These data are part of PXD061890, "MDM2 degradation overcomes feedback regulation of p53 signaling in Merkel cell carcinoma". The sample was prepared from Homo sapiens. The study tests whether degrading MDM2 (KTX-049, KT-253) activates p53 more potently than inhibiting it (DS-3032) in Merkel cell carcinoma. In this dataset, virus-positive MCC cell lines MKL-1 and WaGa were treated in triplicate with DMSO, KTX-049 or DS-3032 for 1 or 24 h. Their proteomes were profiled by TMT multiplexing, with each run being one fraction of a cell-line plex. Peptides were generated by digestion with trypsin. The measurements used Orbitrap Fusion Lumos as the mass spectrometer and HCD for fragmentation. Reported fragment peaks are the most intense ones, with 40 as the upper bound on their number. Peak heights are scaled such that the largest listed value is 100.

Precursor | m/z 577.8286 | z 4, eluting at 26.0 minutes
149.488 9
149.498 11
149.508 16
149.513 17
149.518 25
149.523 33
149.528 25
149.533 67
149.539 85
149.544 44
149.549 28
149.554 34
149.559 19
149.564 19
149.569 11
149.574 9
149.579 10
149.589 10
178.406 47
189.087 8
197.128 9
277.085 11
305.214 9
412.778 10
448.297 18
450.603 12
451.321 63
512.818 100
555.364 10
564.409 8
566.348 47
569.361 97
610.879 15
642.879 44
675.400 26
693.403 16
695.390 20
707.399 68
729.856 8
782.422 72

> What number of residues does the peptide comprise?
Number of residues: 12.

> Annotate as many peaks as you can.
y1 +K(tmtpro) at 451.321, y2 +D at 566.348, y3 +E at 695.390, y4 +S at 782.422, b2++ +(tmtpro)-SK(tmtpro) at 412.778, b3++ +A at 448.297, b4++ +E at 512.818, b5++ +L at 569.361, b6++ +M(ox) at 642.879, b7++ +E at 707.399, int(M(ox)E) at 277.085, whole tag at 305.214

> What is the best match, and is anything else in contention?
(tmtpro)-SK(tmtpro)AELM(ox)EISEDK(tmtpro) 99%

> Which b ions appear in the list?
b2, b3, b4, b5, b6 and b7.

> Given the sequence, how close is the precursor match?
Against the calculated m/z of 577.8276, the error is +1.7 ppm.

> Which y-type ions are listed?
y1, y2, y3 and y4.

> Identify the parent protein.
Lupus La protein (SSB, P05455), residues 75 to 86.